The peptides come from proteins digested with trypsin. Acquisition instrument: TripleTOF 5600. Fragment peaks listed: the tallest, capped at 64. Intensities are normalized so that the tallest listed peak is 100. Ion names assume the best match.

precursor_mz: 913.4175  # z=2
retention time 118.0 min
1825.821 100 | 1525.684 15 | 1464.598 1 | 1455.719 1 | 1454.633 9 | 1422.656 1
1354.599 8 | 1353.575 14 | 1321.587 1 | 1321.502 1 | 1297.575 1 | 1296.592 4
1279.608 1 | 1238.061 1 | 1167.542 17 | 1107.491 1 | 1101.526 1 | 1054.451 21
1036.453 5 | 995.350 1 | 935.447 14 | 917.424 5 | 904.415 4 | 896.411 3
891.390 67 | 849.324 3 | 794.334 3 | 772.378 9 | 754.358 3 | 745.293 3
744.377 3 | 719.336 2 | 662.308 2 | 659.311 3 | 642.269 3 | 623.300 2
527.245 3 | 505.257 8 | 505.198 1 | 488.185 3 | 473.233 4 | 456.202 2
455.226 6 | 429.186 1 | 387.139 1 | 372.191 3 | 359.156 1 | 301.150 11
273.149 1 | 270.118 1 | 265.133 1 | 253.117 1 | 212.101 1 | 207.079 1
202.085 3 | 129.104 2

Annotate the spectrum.
505.26 -> y(4); 794.33 -> y(6); 891.39 -> y(7); 1054.45 -> y(8); 1167.54 -> y(9); 1296.59 -> y(10); 1353.58 -> y(11); 1454.63 -> y(12); 1525.68 -> y(13); 202.09 -> b(2); 301.15 -> b(3); 372.19 -> b(4); 473.23 -> b(5); 659.31 -> b(7); 772.38 -> b(8); 935.45 -> b(9); 1321.59 -> b(12); 129.10 -> y(1)-H2O; 1036.45 -> y(8)-H2O; 455.23 -> b(5)-H2O; 456.20 -> b(5)-NH3; 642.27 -> b(7)-NH3; 754.36 -> b(8)-H2O; 917.42 -> b(9)-H2O; 904.42 -> p-H2O²⁺; 1825.82 -> p; 359.16 -> internal ETQ; 488.19 -> internal PC(cam)ET

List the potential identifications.
1) NSVATGELYPC(cam)ETQEK (0.99)

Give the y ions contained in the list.
y4, y6, y7, y8, y9, y10, y11, y12 and y13.